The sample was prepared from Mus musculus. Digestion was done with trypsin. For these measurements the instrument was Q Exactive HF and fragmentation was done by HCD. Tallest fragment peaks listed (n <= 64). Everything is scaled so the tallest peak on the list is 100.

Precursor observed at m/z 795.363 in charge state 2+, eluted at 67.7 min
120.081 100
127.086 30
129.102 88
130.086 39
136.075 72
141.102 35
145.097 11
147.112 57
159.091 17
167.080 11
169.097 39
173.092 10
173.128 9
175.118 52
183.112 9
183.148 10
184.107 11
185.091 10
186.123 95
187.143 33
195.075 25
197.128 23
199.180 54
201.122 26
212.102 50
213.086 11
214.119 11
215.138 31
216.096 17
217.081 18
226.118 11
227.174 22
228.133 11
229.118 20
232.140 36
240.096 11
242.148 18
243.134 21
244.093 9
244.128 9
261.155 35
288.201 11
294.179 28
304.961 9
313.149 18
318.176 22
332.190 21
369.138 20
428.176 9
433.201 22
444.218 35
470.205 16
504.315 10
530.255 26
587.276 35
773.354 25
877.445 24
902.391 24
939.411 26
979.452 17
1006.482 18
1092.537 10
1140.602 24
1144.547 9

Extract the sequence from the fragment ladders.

The precursor at m/z 795.363 with charge 2+ has a neutral mass of 1588.711 Da.

The y series goes from the C-terminus, and its starting value is water plus a proton (19.018):
y1 147.112: +128.094 = K
y2 261.155: +114.043 = N
y3 318.176: +57.021 = G
y4 433.201: +115.025 = a mass that would fit D
y5 530.255: +97.054 = P
y6 587.276: +57.021 = G
y7 773.354: +186.078 = W
y8 902.391: +129.037 = E
What is left from the last y ion to MH+: 687.33 = a stretch that the mass alone does not identify

With a proton (1.007) as the starting point, the b ladder from the N-terminus reads:
b2 212.102: +211.095 = a gap that may be N + P (this step gives no order)
b3 313.149: +101.047 = T
b4 428.176: +115.027 = D

Given the precursor mass, the b ion at 428.176 and the y ion at 902.391 break bonds that are 260.16 apart: a gap that may be F + L/I (this step gives no order)

That gives <211.095>TD<260.16>EWGP<115.025>GNK; these steps do not settle the rest.

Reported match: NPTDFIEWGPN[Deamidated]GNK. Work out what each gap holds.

Gap 211.095 -> NP (211.096)
Gap 260.16 -> FI (260.152)
Gap 115.025 -> N[Deamidated] (115.027)
Peptide mass: 1588.716 Da (calculated).

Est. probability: 98%
Peak assignments:
m/z 147.112: y1
m/z 261.155: y2
m/z 318.176: y3
m/z 433.201: y4
m/z 530.255: y5
m/z 587.276: y6
m/z 773.354: y7
m/z 902.391: y8
m/z 212.102: b2
m/z 313.149: b3
m/z 428.176: b4
m/z 129.102: y1-H2O
m/z 130.086: y1-NH3
m/z 244.128: y2-NH3
m/z 1144.547: y10-H2O
m/z 195.075: b2-NH3
m/z 184.107: a2
m/z 470.205: internal EWGP
m/z 120.081: imm. F
m/z 159.091: imm. W